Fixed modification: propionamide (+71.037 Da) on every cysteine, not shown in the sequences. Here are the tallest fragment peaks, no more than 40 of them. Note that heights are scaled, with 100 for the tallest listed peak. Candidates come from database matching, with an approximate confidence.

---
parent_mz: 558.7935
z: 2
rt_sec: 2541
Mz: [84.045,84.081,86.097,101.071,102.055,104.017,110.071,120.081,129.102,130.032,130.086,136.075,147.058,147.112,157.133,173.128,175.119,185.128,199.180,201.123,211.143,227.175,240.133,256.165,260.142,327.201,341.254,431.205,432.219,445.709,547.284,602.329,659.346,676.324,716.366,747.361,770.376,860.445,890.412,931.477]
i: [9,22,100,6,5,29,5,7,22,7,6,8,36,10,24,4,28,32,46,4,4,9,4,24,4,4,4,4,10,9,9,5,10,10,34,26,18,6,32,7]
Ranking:
- LLCGGGIAADR (confidence 99%)
Formula: C46H81N15O15S
Theoretical neutral mass: 1115.5757 Da
Error: -2.9 ppm
Matched intensity: 57%
Bond coverage: 6 of 10
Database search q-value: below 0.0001
Protein match: Aldehyde dehydrogenase, mitochondrial (ALDH2, P05091)
Organism: Homo sapiens
Order not fixed by the main ion series: G6-I7, A8-D10
Labelled peaks: {"86.10": "L/I immonium", "199.18": "a2", "716.37": "y8", "185.13": "int IA", "890.41": "y9", "175.12": "y1", "256.17": "int IAA", "157.13": "int IA-CO", "432.22": "y4", "659.35": "y7", "227.18": "b2", "445.71": "y9^2", "602.33": "y6"}

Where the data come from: Material from Homo sapiens was analysed. Experimental condition: material: brain tissue, Brodmann area 39; extract: sarkosyl-insoluble fraction; clinical group: corticobasal degeneration. Proteolysis: trypsin. Fragmentation by HCD; spectra measured on Q Exactive HF.